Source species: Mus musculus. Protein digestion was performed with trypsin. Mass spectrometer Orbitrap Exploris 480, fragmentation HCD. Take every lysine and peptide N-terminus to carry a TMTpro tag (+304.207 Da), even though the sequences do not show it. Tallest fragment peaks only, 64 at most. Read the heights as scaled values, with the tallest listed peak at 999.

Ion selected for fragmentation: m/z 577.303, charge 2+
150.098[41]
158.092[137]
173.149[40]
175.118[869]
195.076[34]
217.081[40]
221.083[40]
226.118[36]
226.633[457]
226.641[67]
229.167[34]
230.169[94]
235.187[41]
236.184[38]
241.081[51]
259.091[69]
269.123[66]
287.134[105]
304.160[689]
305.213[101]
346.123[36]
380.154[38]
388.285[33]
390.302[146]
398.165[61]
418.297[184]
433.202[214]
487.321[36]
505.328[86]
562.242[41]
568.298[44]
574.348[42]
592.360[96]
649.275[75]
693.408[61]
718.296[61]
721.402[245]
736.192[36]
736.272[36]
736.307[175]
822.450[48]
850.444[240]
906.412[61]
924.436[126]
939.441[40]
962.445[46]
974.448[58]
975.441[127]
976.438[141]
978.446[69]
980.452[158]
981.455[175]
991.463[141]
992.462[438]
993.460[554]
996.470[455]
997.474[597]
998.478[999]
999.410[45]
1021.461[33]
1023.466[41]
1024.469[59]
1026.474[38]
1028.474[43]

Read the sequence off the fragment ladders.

With m/z 577.303 and charge 2+, the precursor has a neutral mass of 1152.591 Da.

y ions: C-terminus first, starting mass water plus a proton (19.018):
y1 175.118: +156.100 = R
y2 304.160: +129.042 = E
y3 433.202: +129.042 = E
y4 562.242: +129.040 = E
y5 649.275: +87.033 = S
y6 736.307: +87.032 = S
MH+ exceeds the last y ion by 417.29, corresponding to L/I with the terminal +304.21

b-ion series, N-terminus onward, starting at 1.007 (a proton):
b1 418.297: +417.290 = L/I with the terminal +304.21
b2 505.328: +87.031 = S
b3 592.360: +87.032 = S
b4 721.402: +129.042 = E
b5 850.444: +129.042 = E
MH+ minus water minus the last b ion: 285.14 = possibly E + R, or V + W (order not shown)

So the match is ISSEEER, and its mass works out to 1152.595 Da. The mass differences alone cannot distinguish L from I.

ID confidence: confident
Fragment annotation: y1 175.12; y2 304.16; b4 721.40; b5 850.44; y3 433.20; b1 418.30; y6 736.31; a1 390.30; y1-NH3 158.09; y2-NH3 287.13; intact tag 305.21; b3 592.36; b2 505.33; y5 649.28; y6-H2O 718.30; a4 693.41; a5 822.45; precursor-H2O^2 568.30; b3-H2O 574.35; y4 562.24; SEE internal 346.12; b2-H2O 487.32